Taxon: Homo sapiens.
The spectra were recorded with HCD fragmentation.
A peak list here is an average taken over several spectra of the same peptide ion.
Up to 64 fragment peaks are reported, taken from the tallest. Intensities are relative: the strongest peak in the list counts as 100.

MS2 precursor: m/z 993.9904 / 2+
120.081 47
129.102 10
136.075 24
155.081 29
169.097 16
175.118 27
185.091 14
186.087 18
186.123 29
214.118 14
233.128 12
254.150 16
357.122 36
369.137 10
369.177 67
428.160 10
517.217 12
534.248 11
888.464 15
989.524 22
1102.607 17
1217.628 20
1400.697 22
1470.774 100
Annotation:
- 175.118: y1 +R
- 534.248: y4 +NNM
- 888.464: y7 +QLL
- 989.524: y8 +T
- 1102.607: y9 +L
- 1217.628: y10 +D
- 1470.774: y13 +PGV
- 517.217: b5
- 357.122: b3-18
- 428.160: b4-18
- 155.081: internal PG
- 169.097: internal AP
- 186.087: internal NA
- 254.150: internal PGV
- 369.177: internal PGVD
Candidates:
1. EMNAAPGVDLTQLLNNMR	0.90
Modified residues: none; Formula: C82H139N25O28S2; Explained intensity: 70%; Backbone bonds with an ion: 7 of 17; Protein match: Keratin, type I cytoskeletal 10 (KRT10, P13645); Taxon: Homo sapiens; Order taken from the database: E1-A5, P6-V8, Q12-L14, N15-M17